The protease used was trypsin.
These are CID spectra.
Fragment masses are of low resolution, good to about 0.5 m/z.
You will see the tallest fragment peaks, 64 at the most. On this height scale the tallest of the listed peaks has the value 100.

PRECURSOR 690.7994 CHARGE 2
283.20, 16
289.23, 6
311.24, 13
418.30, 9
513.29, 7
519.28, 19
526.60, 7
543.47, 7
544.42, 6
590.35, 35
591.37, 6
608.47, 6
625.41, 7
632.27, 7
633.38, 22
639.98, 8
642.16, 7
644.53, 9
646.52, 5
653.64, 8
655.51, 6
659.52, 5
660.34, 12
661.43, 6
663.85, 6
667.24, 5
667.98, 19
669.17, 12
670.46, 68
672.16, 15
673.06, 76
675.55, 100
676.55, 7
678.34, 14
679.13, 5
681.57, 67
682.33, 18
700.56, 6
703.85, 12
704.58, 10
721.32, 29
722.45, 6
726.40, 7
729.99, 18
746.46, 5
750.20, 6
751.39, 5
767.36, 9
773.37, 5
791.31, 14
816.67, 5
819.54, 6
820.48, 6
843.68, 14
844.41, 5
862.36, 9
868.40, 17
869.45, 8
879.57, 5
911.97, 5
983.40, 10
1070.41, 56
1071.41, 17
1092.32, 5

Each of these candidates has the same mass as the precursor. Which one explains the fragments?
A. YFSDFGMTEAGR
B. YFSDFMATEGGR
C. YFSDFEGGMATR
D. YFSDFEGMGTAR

YFSDFMATEGGR, labeled B.

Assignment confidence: confident
Fragment annotation: p-H2O++ = 681.57, y10 = 1070.41, y6 = 590.35, y7 = 721.32, y5 = 519.28, y10 iso1 = 1071.41, y8 = 868.40, a2 = 283.20, b6 = 791.31, b2 = 311.24, b5 = 660.34, y9 = 983.40, b7 = 862.36, y4 = 418.30, y8 iso1 = 869.45, b4 = 513.29, a5 = 632.27, y7 iso1 = 722.45, b5 iso1 = 661.43, y6 iso1 = 591.37, y3 = 289.23, b7-H2O = 844.41, b6-H2O = 773.37, b9 = 1092.32